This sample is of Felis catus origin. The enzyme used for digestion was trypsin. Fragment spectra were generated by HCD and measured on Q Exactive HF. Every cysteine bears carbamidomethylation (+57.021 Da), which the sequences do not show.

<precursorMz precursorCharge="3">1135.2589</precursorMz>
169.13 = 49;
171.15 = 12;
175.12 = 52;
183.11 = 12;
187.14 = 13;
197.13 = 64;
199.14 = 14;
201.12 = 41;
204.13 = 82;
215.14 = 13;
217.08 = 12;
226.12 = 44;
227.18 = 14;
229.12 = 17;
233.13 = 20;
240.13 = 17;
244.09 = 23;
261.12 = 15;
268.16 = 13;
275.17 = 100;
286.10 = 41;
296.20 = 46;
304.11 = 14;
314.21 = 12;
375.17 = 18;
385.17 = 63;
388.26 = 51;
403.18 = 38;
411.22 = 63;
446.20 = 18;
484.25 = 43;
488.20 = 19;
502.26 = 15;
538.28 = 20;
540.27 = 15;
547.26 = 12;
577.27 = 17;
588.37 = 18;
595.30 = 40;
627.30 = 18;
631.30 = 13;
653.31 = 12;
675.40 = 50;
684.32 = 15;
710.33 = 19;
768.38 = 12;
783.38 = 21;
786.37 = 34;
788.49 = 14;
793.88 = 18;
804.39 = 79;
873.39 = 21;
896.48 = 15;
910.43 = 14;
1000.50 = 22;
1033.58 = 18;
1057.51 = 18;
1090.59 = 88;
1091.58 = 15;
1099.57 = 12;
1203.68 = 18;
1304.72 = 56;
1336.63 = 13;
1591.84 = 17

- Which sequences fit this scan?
  EKGFDQVPVVDESGVILGMVTLGNMLSSLLAGK [0.99]

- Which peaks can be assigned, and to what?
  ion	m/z
y2	204.13
b2-H2O	240.13
y3	275.17
internal VPV	296.20
internal VTL	314.21
y4	388.26
internal PVVD	411.22
b5	577.27
y6	588.37
internal PVVDES	627.30
y7	675.40
b7-H2O	786.37
y8	788.49
b15 2+	793.88
b7	804.39
b9	1000.50
y10	1033.58
y11	1090.59
b10	1099.57
y12	1203.68
y13	1304.72
y16	1591.84